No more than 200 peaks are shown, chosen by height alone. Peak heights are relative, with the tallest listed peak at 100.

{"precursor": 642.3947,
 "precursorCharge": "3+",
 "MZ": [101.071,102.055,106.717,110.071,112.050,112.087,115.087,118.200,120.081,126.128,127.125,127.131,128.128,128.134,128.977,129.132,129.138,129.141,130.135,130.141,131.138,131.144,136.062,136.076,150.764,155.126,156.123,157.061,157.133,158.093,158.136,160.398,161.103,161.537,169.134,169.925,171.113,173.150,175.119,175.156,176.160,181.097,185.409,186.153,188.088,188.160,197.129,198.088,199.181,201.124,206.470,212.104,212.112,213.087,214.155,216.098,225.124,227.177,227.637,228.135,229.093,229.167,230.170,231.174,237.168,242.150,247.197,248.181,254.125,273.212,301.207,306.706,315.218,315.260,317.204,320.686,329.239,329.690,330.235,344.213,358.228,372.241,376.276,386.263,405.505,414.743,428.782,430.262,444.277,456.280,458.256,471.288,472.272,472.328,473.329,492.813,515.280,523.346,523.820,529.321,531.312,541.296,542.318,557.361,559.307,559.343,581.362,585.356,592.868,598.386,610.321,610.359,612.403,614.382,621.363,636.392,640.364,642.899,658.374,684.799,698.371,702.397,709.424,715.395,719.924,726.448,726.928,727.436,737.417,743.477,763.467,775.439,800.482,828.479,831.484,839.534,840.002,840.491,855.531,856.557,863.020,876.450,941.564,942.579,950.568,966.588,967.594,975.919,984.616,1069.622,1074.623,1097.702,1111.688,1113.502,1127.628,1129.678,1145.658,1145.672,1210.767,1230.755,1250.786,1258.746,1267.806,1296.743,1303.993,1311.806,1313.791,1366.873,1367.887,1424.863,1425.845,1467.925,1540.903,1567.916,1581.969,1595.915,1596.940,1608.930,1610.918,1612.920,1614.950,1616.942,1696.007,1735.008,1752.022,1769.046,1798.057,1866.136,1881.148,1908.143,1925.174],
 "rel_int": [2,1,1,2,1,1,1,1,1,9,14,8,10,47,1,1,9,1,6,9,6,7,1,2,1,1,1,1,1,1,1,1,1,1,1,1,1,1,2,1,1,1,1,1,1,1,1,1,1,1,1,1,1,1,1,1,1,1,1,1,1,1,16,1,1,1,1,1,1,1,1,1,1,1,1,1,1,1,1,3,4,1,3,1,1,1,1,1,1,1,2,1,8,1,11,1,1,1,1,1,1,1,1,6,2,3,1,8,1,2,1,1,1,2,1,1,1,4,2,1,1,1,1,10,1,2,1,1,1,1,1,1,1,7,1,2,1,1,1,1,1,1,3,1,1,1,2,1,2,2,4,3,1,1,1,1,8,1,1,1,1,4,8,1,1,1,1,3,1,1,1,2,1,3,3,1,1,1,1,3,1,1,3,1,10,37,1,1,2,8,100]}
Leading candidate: (tmt)-NNTVGLIQLNRPK(tmt)
Match probability: 0.99
Mods: a TMT 6/10/11-plex tag on the N-terminus and a TMT 6/10/11-plex tag on K13; Chemical formula: C79[13C]8H151N23[15N]2O23; Mass error: -0.1 ppm; Backbone bonds with an ion: 12 of 12; Protein match: Enoyl-CoA hydratase, mitochondrial (ECHS1, P30084); Neutral mass: 1924.162 Da
Peak labels: 101.07: imm Q, 112.09: imm R-NH3, 126.13: reporter, 127.13: reporter, 127.13: reporter, 128.13: reporter, 128.13: reporter, 129.13: reporter, 129.14: reporter, 129.14: reporter, 130.14: reporter, 130.14: reporter, 131.14: reporter, 131.14: reporter, 230.17: tag ion, 231.17: tag ion isotope, 237.17: y2^2, 306.71: y3-NH3^2, 315.22: y3^2, 344.21: b1, 372.24: y4^2, 376.28: y1, 428.78: y5^2, 430.26: a2, 458.26: b2, 473.33: y2, 492.81: y6^2, 531.31: a3, 541.30: b3-H2O, 559.31: b3, 612.40: y3-NH3, 636.39: p-H2O^3, 640.36: b4-H2O, 658.37: b4, 698.37: b5-NH3, 715.40: b5, 726.45: y4-NH3, 726.93: b11^2, 727.44: b11^2 isotope, 743.48: y4, 800.48: a6, 828.48: b6, 839.53: y5-NH3, 856.56: y5, 941.56: b7, 967.59: y6-NH3, 984.62: y6, 1069.62: b8, 1097.70: y7, 1250.79: y9-NH3, 1267.81: y9, 1296.74: b10, 1366.87: y10, 1367.89: y10 isotope, 1467.93: y11, 1581.97: y12, 1925.17: p

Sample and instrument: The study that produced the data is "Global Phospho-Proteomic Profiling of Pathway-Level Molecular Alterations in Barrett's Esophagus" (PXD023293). The sample comes from Homo sapiens. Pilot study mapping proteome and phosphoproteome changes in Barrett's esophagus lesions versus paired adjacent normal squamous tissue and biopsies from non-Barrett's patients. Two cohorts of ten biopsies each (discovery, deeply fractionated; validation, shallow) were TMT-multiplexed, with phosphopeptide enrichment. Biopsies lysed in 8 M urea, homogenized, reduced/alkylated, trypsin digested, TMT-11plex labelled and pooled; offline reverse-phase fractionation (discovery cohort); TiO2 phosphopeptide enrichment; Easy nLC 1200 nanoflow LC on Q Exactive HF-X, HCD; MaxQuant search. Experimental condition: material: esophageal biopsy; multiplexed: Barrett's esophagus, paired adjacent normal and non-Barrett's control biopsies. Digestion protease: trypsin. The mass spectrometer used for acquisition was Q Exactive HF-X. Fragment m/z values are singly charged equivalents where a charge could be assigned, and as recorded otherwise.